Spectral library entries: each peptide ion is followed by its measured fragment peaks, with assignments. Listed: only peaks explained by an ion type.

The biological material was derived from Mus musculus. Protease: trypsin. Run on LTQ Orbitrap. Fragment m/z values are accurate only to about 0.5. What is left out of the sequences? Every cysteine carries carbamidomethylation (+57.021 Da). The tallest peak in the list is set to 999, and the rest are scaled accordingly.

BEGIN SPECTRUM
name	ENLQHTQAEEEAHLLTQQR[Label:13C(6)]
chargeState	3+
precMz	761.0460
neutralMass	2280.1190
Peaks
538.3;422 y4+
604.3;120 b5-H2O+
651.6;681 y5+
652.5;101 y5+ M+1
680.7;249 y11++
705.4;127 b6-H2O+
715.8;163 y12++
764.6;137 y6+
807.0;355 b14-H2O++
815.8;154 b14++
830.7;800 y14++
872.6;202 b15++
899.3;999 y15++
901.5;184 y7+
902.6;87 y7+ M+1
954.7;250 y8-H2O+ or y16-NH3++
1019.7;86 y17++
1051.4;92 b9+
END SPECTRUM
Match probability: 99%

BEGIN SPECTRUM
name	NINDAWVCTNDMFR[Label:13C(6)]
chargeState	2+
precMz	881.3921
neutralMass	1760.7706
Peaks
528.5;67 b5+
574.3;85 y4+
688.5;86 y5+
696.3;73 b6-H2O+
697.4;152 b6-NH3+
698.6;57 b6-NH3+ M+1
714.4;372 b6+
767.8;155 y12++
789.6;142 y6+
795.4;110 b7-H2O+
796.5;291 b7-NH3+
813.6;321 b7+
814.6;60 b7+ M+1
949.5;999 y7+
1048.7;875 y8+
1234.6;563 y9+
1303.4;57 b11+
1305.6;114 y10+
1534.7;162 y12+
END SPECTRUM
Match probability: 99%